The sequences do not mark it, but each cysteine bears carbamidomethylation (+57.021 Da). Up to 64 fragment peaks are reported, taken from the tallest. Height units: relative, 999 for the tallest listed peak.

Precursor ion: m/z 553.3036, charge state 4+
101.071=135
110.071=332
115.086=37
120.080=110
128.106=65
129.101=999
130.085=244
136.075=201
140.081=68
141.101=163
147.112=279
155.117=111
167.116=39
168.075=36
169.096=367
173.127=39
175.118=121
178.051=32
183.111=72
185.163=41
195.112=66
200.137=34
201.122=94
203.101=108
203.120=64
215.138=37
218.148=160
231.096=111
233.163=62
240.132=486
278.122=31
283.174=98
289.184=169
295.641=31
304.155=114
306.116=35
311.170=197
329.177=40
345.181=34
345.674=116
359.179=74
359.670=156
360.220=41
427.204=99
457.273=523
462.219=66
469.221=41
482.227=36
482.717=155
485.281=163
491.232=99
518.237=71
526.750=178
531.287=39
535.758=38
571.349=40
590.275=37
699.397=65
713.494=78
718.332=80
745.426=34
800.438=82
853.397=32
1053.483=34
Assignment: QGHRQQYTAIKVTEIPAAAK (fairly high)
Modified residues: none
Mass error: -5.2 ppm
Intensity explained: 74%
Backbone bonds with an ion: 9 of 19
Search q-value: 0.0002
Protein: Large ribosomal subunit protein bL21 (rplU, Q9L1I0)
Location: 87-106
Measured neutral mass: 2209.185 Da
Order not shown by the fragments: Q1-Q5, Q6-A9, I10-V12, E14-I15
Peak annotations: {"129.101": "y1-H2O", "457.273": "y5", "240.132": "internal-PAA", "169.096": "internal-PA", "110.071": "immonium H", "147.112": "y1", "130.085": "y1-NH3", "136.075": "immonium Y", "311.170": "internal-PAAA", "526.750": "b9-H2O^2", "289.184": "y3", "141.101": "internal-PA-CO", "218.148": "y2", "359.670": "b6-NH3^2", "101.071": "a1", "304.155": "b5^2", "231.096": "internal-TE", "203.101": "internal-TE-CO", "491.232": "b8-H2O^2", "201.122": "y2-NH3", "800.438": "y8", "718.332": "b6-NH3", "359.179": "b6-H2O^2", "462.219": "b4-NH3", "699.397": "y7", "360.220": "y4", "535.758": "b9^2", "590.275": "b5-NH3", "168.075": "b2-H2O", "306.116": "b3-NH3", "1053.483": "b9-NH3", "200.137": "y2-H2O", "295.641": "b5-NH3^2"}

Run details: Organism of origin: Streptomyces coelicolor A3(2). YEME cultures treated with 0.25 µg/ml tetracycline for 2 h; 70S ribosomes purified by sucrose gradient, urea denatured, reduced, alkylated, trypsin digested, C18 cleaned; nanoLC C18 100 min gradient, Q Exactive HCD, label-free quantification in MaxQuant. Sample details: strain: A3(2); material: 70S ribosome fraction; genotype: wild type; treatment: untreated. Enzyme used for proteolysis: trypsin. Instrument used: Q Exactive. Fragmentation used: HCD.